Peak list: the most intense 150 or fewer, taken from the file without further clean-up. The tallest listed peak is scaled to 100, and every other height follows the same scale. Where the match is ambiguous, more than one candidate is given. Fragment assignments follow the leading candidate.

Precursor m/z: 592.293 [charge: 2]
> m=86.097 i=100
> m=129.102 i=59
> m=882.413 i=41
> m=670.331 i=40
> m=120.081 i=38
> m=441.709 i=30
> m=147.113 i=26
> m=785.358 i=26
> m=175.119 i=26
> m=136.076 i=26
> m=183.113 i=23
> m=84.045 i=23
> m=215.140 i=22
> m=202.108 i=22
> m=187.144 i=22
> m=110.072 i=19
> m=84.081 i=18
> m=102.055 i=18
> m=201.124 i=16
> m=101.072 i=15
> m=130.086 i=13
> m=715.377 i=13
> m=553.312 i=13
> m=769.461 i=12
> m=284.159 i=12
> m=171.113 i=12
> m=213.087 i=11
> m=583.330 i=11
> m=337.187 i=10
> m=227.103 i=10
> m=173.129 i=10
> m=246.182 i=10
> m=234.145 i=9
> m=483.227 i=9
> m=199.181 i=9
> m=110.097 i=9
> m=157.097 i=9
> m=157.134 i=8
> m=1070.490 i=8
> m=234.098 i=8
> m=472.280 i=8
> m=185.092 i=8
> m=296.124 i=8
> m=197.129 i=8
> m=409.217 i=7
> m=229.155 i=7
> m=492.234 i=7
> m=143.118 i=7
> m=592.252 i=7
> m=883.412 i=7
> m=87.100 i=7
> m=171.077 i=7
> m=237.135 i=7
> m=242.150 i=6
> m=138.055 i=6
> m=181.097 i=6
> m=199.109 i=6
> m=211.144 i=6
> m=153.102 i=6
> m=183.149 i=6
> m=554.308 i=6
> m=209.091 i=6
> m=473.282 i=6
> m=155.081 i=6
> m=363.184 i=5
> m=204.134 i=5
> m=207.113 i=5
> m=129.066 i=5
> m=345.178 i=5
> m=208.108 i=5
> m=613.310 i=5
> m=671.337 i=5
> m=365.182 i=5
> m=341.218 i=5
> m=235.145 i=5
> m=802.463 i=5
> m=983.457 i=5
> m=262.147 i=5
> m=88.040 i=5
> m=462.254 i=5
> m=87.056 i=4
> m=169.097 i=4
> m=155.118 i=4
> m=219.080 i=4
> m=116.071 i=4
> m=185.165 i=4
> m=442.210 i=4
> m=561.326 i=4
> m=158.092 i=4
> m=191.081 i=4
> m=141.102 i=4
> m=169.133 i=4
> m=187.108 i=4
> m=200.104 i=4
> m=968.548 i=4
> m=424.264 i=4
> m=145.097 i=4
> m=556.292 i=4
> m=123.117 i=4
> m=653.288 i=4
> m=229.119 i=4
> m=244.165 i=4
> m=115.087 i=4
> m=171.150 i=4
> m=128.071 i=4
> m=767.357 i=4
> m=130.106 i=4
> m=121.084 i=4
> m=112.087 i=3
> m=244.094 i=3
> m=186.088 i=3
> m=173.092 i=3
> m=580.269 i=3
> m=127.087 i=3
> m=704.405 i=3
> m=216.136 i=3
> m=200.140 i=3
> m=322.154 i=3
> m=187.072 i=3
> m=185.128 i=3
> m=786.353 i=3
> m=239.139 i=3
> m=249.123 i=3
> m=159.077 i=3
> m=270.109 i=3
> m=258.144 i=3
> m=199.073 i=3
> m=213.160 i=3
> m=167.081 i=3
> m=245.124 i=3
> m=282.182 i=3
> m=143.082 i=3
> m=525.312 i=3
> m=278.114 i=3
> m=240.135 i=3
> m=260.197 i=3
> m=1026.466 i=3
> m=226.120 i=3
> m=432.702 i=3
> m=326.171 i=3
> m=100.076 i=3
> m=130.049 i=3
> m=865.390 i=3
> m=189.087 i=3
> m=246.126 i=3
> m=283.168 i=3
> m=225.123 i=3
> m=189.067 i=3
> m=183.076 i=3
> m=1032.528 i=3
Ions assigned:
y1 +R	175.119
y3 +FS	409.217
y4 +F	556.292
y5 +G	613.310
y6 +G	670.331
y7 +D	785.358
y8 +P	882.413
y8++	441.709
y9 +T	983.457
y9++	492.234
y10 +S	1070.490
b2 +IS	201.124
y1-NH3	158.092
y2-NH3	245.124
y8-NH3	865.390
y8-H2O++	432.702
y9-H2O++	483.227
b2-H2O	183.113
b3-H2O	284.159
a2	173.129
PDG internal	270.109
Imm-L/I	86.097
Imm-D	88.040
Imm-R-NH3	112.087
Imm-F	120.081
Imm-L/I iso1	87.100
Imm-F iso1	121.084
y8++ iso1	442.210
y6 iso1	671.337
y8 iso1	883.412
Top candidate: ISTPDGGFFSR
Confidence: 0.99
Mods: none | Explained intensity: 35% | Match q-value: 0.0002 | Neutral mass: 1182.571 Da

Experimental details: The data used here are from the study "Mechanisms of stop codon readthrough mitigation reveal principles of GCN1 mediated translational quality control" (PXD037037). The study's record names Caenorhabditis elegans and Homo sapiens. Protease: trypsin. Measured on Q Exactive HF (HCD).